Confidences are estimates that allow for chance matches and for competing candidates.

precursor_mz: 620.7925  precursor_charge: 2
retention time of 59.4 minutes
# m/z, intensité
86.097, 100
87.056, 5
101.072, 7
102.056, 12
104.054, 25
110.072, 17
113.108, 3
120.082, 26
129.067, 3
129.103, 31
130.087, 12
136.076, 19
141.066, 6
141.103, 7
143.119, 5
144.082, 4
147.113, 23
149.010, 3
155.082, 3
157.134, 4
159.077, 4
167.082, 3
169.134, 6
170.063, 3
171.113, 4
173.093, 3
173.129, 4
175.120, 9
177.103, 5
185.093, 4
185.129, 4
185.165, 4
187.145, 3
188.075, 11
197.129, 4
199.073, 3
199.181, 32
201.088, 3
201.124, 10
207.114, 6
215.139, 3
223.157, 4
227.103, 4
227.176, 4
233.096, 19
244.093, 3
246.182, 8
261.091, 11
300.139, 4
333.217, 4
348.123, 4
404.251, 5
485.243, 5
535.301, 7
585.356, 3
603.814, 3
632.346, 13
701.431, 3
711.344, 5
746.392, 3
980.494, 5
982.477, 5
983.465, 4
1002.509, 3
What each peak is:
m/z 147.113: y1
m/z 246.182: y2
m/z 333.217: y3
m/z 404.251: y4
m/z 632.346: y6
m/z 746.392: y7
m/z 980.494: y9
m/z 261.091: b2
m/z 348.123: b3
m/z 129.103: y1-H2O
m/z 130.087: y1-NH3
m/z 233.096: a2
m/z 300.139: internal-PMA
m/z 87.056: immonium N
m/z 102.056: immonium E
m/z 104.054: immonium M
m/z 120.082: immonium F
Peptide: MESFNPMASVK (firm, 99%)
Mods: none
Elemental formula: C53H85N13O17S2
Error: +6.2 ppm
Explained intensity: 37%
Cleavages seen: 8 of 10
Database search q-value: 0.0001
Protein match: cysteine synthase (cysK, Q1Q2R6)
Location: 35-45
Protein's organism: Kuenenia stuttgartiensis
Neutral mass: 1239.570 Da
Residues whose order the peaks leave open: M1-E2, P6-M7

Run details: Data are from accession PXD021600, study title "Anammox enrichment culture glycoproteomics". Species in the dataset: Candidatus Kuenenia stuttgartensis and Candidatus Brocadia sapporoensis. Experimental condition: material: enrichment culture biomass. enzyme=trypsin. Instrument used: Q Exactive. Fragmentation used: HCD.